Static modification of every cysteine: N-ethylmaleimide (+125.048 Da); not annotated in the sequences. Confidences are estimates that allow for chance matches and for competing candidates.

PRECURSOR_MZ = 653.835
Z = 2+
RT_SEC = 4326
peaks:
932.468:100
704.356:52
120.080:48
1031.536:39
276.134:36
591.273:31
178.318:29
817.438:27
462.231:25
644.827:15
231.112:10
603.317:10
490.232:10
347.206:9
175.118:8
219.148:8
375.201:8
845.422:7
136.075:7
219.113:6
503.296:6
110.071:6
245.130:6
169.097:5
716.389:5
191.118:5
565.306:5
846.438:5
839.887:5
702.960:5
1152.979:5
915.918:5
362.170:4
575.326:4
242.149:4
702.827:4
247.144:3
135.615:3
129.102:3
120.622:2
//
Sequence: GAFVDILEGTER
Reliability: 85%
Also possible: GAFVDLLEGTER (10%)
Chemical formula: C57H91N15O20
Theoretical neutral mass: 1305.6565 Da
Cleavages seen: 7 of 11
Labelled peaks (top candidate):
immonium F	120.080
y1	175.118
internal AF-CO	191.118
internal AF	219.113
internal FV-CO	219.148
internal FV	247.144
b3	276.134
a4	347.206
internal FVD	362.170
b4	375.201
y4	462.231
b5	490.232
y5	591.273
b6	603.317
precursor-H2O++	644.827
y6	704.356
b7	716.389
y7	817.438
y8	932.468
y9	1031.536

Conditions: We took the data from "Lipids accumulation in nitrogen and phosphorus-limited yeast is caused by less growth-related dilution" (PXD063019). The study covers Yarrowia lipolytica and Rhodotorula toruloides. Sample conditions: strain: IFO0880; material: cells; method: label-free data-dependent acquisition, Orbitrap Fusion Lumos. The peptides come from proteins digested with trypsin. Fragmentation technique: HCD.